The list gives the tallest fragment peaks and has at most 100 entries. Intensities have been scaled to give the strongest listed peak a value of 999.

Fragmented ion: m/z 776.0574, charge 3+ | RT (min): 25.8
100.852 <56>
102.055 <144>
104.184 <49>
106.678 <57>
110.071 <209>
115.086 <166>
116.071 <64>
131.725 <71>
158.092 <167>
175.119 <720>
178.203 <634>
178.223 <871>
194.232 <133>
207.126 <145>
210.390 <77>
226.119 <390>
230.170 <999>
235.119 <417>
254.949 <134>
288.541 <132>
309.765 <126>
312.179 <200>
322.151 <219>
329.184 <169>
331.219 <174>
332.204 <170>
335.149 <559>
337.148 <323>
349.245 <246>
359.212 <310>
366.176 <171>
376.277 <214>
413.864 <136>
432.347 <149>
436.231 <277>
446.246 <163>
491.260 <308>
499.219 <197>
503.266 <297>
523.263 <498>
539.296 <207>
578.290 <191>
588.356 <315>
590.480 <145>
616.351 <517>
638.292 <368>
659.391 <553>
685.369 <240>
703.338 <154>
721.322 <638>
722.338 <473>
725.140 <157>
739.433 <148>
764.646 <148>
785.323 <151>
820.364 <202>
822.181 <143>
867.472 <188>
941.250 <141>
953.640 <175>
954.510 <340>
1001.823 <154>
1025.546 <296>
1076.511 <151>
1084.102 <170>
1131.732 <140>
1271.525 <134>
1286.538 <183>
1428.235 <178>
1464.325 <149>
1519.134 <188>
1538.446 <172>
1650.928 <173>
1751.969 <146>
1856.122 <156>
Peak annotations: 102.06 (imm. E); 110.07 (imm. H); 116.07 (a1); 158.09 (y1-NH3); 175.12 (y1); 312.18 (y2); 491.26 (b4); 539.30 (y4); 578.29 (b5); 739.43 (y6); 867.47 (y7); 954.51 (y8); 1025.55 (y9); 1076.51 (b11)
ID: (+42.01)-TLPHSPGSAGEPQASQTVQVHR
Probability: 90%
Mods: acetylation on the N-terminus | Molecular formula: C98H156N32O34 | Calculated mass: 2325.1462 Da | Precursor mass error: +1.8 ppm | Matched intensity: 18% | Cleavages seen: 10 of 21 | From protein: Myomesin-3 (Myom3, A2ABU4) | Organism: Mus musculus | Observed mass: 2325.150 Da | Residues whose order the peaks leave open: T1-H4, P6-E11, P12-Q13, T17-V18, Q19-V20

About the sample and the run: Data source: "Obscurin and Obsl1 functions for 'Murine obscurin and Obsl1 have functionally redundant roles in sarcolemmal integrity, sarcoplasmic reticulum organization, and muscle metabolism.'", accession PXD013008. Source species: Mus musculus. Experimental condition: run type: fraction series; material: soleus muscle. The proteins had been digested by trypsin. Instrument = LTQ Orbitrap Elite; fragmentation = HCD.